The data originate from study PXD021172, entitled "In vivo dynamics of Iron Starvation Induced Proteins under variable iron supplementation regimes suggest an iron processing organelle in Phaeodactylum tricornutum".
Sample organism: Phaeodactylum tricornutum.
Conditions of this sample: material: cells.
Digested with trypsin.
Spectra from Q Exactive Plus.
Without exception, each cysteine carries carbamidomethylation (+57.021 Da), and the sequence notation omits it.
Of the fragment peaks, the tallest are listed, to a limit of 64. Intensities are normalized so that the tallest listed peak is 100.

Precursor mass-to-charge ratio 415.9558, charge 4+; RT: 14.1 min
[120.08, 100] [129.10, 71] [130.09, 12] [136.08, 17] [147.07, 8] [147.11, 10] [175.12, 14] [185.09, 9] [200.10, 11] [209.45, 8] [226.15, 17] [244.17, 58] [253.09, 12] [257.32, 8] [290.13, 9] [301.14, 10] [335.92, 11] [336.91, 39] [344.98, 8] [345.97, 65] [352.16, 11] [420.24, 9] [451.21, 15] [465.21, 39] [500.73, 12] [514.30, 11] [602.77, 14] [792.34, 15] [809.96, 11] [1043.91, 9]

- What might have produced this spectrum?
  HDVM[Oxidation]GHVHAFGAAAPK (confidence 99%)

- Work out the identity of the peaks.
  imm(F) = 120.08 | y1-18 = 129.10 | y1-17 = 130.09 | y1 = 147.11 | internal GAA = 200.10 | y2-18 = 226.15 | y2 = 244.17 | b2 = 253.09 | b3 = 352.16 | b8^2+ = 465.21 | b9^2+ = 500.73 | y6 = 514.30 | b11^2+ = 602.77 | b7 = 792.34

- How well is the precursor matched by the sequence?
  Expected m/z 415.9558; deviation +0.1 ppm.